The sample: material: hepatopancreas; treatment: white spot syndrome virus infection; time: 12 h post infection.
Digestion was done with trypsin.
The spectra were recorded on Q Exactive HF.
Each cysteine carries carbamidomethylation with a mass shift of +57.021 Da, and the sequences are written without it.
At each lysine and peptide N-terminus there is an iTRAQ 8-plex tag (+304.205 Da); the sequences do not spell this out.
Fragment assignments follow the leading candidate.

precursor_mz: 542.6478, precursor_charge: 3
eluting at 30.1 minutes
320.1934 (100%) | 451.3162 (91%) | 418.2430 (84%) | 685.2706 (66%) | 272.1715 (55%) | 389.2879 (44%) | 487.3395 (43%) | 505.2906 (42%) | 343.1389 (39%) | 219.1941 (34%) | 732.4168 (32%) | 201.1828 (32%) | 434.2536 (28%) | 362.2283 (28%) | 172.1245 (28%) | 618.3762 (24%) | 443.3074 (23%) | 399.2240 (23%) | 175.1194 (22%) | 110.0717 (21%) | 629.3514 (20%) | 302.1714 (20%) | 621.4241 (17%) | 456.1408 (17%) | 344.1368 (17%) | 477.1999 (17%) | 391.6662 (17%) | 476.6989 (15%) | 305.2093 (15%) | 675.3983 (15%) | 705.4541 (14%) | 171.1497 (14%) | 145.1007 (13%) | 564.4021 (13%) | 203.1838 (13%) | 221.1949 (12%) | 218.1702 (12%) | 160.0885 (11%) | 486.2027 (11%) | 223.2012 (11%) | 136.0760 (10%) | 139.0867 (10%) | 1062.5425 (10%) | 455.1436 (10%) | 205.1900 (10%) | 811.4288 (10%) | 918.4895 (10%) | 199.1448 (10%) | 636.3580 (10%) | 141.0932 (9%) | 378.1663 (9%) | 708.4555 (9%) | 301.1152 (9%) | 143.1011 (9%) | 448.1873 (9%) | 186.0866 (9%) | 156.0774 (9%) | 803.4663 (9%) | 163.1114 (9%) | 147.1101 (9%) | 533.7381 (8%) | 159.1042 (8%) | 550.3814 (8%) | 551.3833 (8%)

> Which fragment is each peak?
451.3162 is y(1) | 505.2906 is b(2) | 732.4168 is b(5) | 434.2536 is b(1) | 618.3762 is b(3) | 621.4241 is y(3) | 675.3983 is b(4) | 564.4021 is y(2) | 1062.5425 is b(9) | 918.4895 is b(7) | 708.4555 is y(4) | 301.1152 is int GGAD | 186.0866 is int GGA | 803.4663 is b(6)

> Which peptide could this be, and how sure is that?
EALGGADSGLK [very strong, 99%]

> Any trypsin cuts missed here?
None.

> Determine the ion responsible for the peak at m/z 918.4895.
The peak at m/z 918.4895 is b(7): the first 7 residues (EALGGAD), charge 1+.

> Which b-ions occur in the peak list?
b1, b2, b3, b4, b5, b6, b7 and b9.